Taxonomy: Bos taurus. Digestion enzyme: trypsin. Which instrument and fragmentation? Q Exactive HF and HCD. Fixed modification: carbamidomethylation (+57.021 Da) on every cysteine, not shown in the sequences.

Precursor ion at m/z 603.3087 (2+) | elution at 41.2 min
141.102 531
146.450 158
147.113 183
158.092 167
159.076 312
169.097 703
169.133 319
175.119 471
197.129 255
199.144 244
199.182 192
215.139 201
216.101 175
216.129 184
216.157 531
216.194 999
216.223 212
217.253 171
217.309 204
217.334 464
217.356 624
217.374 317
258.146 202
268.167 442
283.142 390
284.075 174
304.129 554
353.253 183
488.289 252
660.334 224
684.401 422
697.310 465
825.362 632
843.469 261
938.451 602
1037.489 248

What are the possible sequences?
APVIQFTNCR, probability 0.99

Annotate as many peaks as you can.
| m/z | ion |
|---|---|
| 175.119 | y1 +R |
| 697.310 | y5 |
| 825.362 | y6 +Q |
| 938.451 | y7 +I |
| 169.097 | b2 +AP |
| 268.167 | b3 +V |
| 158.092 | y1-NH3 |
| 141.102 | a2 |
| 488.289 | int(VIQF) |

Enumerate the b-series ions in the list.
b2 and b3.